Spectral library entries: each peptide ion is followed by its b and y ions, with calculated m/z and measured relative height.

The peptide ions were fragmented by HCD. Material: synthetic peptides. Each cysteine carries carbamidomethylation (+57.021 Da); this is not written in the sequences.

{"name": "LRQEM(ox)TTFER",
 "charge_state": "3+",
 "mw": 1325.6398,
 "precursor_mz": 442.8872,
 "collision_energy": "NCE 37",
 "mz_values": [175.119, 199.629, 226.119, 264.150, 270.192, 276.642, 304.162, 337.668, 388.192, 398.251, 451.230, 527.294, 552.278, 607.285, 653.325, 674.329, 775.377, 876.424],
 "intensity_values": [658, 28, 73, 66, 310, 23, 378, 30, 6, 268, 999, 715, 612, 15, 274, 104, 17, 4],
 "annotation": ["y1", "b3(2+)", "y3(2+)", "b4(2+)", "b2", "y4(2+)", "y2", "b5(2+)", "b6(2+)", "b3", "y3", "b4", "y4", "y9(2+)", "y5", "b5", "b6", "b7"]}

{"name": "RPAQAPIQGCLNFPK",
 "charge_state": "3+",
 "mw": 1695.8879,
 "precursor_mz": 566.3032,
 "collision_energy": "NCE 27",
 "mz_values": [147.113, 227.132, 244.166, 254.161, 262.651, 311.177, 367.719, 389.699, 391.234, 418.210, 431.748, 453.257, 460.259, 482.239, 505.277, 524.294, 540.274, 587.308, 618.361, 621.347, 622.826, 653.838, 734.431, 778.392, 835.413, 862.489, 919.511, 963.472, 1076.556, 1173.609],
 "intensity_values": [132, 58, 179, 30, 193, 864, 68, 22, 62, 36, 128, 158, 68, 125, 93, 999, 41, 150, 116, 22, 36, 45, 468, 109, 818, 65, 23, 417, 51, 26],
 "annotation": ["y1", "b4(2+)", "y2", "b2", "b5(2+)", "b6(2+)", "b7(2+)", "y6(2+)", "y3", "y7(2+)", "b8(2+)", "b4", "b9(2+)", "y8(2+)", "y4", "b5", "b10(2+)", "y10(2+)", "y5", "b6", "y11(2+)", "b12(2+)", "b7", "y6", "y7", "b8", "b9", "y8", "y9", "y10"]}

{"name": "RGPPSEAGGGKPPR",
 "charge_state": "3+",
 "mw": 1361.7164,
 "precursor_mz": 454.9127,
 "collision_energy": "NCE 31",
 "mz_values": [175.119, 272.172, 306.185, 311.183, 312.659, 334.696, 348.177, 369.224, 370.214, 495.267, 611.362, 624.310, 668.384, 695.347, 739.421, 752.369, 809.390, 866.411],
 "intensity_values": [196, 109, 248, 151, 71, 400, 91, 999, 572, 201, 181, 789, 505, 160, 180, 162, 129, 230],
 "annotation": ["y1", "y2", "y6(2+)", "b3", "b6(2+)", "y7(2+)", "b7(2+)", "y3", "y8(2+)", "b5", "y6", "b6", "y7", "b7", "y8", "b8", "b9", "b10"]}

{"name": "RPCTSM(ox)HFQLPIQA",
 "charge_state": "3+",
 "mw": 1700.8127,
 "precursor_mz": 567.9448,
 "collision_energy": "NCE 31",
 "mz_values": [218.114, 428.250, 443.687, 517.221, 581.250, 637.792, 686.318, 742.860, 749.307, 886.366, 1033.434, 1161.493, 1274.577],
 "intensity_values": [66, 7, 59, 133, 893, 999, 124, 108, 14, 32, 26, 19, 36],
 "annotation": ["y2", "y4", "b7(2+)", "b8(2+)", "b9(2+)", "b10(2+)", "b11(2+)", "b12(2+)", "b6", "b7", "b8", "b9", "b10"]}

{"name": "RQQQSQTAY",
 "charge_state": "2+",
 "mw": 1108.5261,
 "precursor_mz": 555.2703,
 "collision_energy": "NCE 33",
 "mz_values": [182.081, 253.118, 413.226, 429.215, 541.284, 628.316, 756.375, 857.422, 928.460],
 "intensity_values": [999, 510, 285, 603, 638, 561, 589, 628, 571],
 "annotation": ["y1", "y2", "b3", "b7(2+)", "b4", "b5", "b6", "b7", "b8"]}

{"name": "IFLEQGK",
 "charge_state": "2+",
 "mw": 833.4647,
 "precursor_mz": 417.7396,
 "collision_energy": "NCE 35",
 "mz_values": [147.113, 204.134, 261.160, 332.193, 361.198, 461.235, 574.320, 721.388],
 "intensity_values": [456, 486, 388, 426, 98, 391, 999, 816],
 "annotation": ["y1", "y2", "b2", "y3", "y6(2+)", "y4", "y5", "y6"]}

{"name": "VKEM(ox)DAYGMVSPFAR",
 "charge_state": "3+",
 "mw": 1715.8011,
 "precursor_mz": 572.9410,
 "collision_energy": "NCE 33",
 "mz_values": [175.119, 228.171, 245.642, 289.158, 345.660, 393.224, 455.702, 490.277, 504.249, 577.309, 619.276, 676.378, 690.313, 807.418, 853.376, 864.440, 910.398, 1027.503, 1041.438, 1140.506],
 "intensity_values": [142, 16, 307, 85, 7, 135, 22, 696, 17, 999, 45, 452, 86, 66, 35, 152, 225, 20, 190, 11],
 "annotation": ["y1", "b2", "y4(2+)", "y5(2+)", "b6(2+)", "y3", "b8(2+)", "y4", "b4", "y5", "b5", "y6", "b6", "y7", "b7", "y8", "b8", "y9", "b9", "b10"]}

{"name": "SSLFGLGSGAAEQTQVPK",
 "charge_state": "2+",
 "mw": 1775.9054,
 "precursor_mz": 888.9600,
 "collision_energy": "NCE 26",
 "mz_values": [147.113, 244.166, 288.155, 343.234, 492.245, 572.340, 605.329, 745.386, 900.479, 971.516, 1028.537, 1115.569, 1172.591, 1285.675, 1342.696, 1489.765, 1533.754],
 "intensity_values": [150, 661, 200, 152, 155, 107, 140, 280, 183, 225, 319, 301, 999, 159, 302, 104, 173],
 "annotation": ["y1", "y2", "b3", "y3", "b5", "y5", "b6", "y15(2+)", "y8", "y9", "y10", "y11", "y12", "y13", "y14", "y15", "b16"]}

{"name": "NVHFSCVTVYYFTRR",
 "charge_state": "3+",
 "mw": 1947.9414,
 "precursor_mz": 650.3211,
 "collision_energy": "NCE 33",
 "mz_values": [175.119, 214.119, 351.178, 453.235, 498.246, 502.769, 553.293, 602.827, 682.843, 726.359, 799.893, 868.422, 905.463, 1004.531, 1105.579],
 "intensity_values": [244, 39, 150, 23, 20, 14, 36, 20, 89, 658, 999, 563, 49, 14, 25],
 "annotation": ["y1", "b2", "b3", "y6(2+)", "b4", "y7(2+)", "y8(2+)", "y9(2+)", "y10(2+)", "y11(2+)", "y12(2+)", "y13(2+)", "y6", "y7", "y8"]}

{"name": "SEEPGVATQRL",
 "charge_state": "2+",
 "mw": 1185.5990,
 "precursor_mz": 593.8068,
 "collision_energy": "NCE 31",
 "mz_values": [132.102, 217.082, 288.203, 346.124, 416.262, 421.248, 443.177, 500.199, 517.309, 588.346, 599.267, 687.415, 744.436, 841.489, 970.532],
 "intensity_values": [5, 526, 20, 101, 52, 696, 6, 12, 186, 519, 22, 101, 274, 999, 142],
 "annotation": ["y1", "b2", "y2", "b3", "y3", "y8(2+)", "b4", "b5", "y4", "y5", "b6", "y6", "y7", "y8", "y9"]}

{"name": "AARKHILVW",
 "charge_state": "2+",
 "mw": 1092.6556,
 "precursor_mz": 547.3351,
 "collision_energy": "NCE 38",
 "mz_values": [143.081, 205.097, 282.672, 299.183, 304.166, 339.214, 395.756, 427.278, 445.290, 564.336, 677.421, 790.505, 889.573],
 "intensity_values": [29, 999, 37, 66, 220, 427, 331, 96, 133, 335, 424, 255, 73],
 "annotation": ["b2", "y1", "b5(2+)", "b3", "y2", "b6(2+)", "b7(2+)", "b4", "b8(2+)", "b5", "b6", "b7", "b8"]}

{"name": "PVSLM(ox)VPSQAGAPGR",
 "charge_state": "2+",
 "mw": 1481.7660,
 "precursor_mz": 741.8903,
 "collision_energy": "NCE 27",
 "mz_values": [175.119, 197.128, 284.160, 329.193, 397.245, 400.230, 457.252, 528.289, 544.280, 643.348, 643.830, 693.364, 743.379, 840.432, 939.501, 1086.536, 1154.587, 1199.620, 1286.652],
 "intensity_values": [15, 149, 161, 188, 100, 19, 67, 29, 152, 291, 29, 74, 28, 999, 212, 229, 34, 27, 154],
 "annotation": ["y1", "b2", "b3", "y3", "b4", "y4", "y5", "y6", "b5", "b6", "y13(2+)", "y14(2+)", "y8", "y9", "y10", "y11", "b12", "y12", "y13"]}

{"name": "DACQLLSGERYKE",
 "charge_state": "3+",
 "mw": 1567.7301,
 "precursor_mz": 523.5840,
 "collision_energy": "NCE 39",
 "mz_values": [148.060, 187.071, 347.102, 391.196, 434.712, 439.219, 475.161, 491.254, 547.796, 588.245, 595.320, 611.825, 691.840, 724.362, 781.384, 868.416, 981.500, 1094.584],
 "intensity_values": [206, 272, 165, 57, 236, 29, 29, 178, 64, 22, 101, 18, 24, 49, 320, 999, 449, 169],
 "annotation": ["y1", "b2", "b3", "y6(2+)", "y7(2+)", "y3", "b4", "y8(2+)", "y9(2+)", "b5", "y4", "y10(2+)", "y11(2+)", "y5", "y6", "y7", "y8", "y9"]}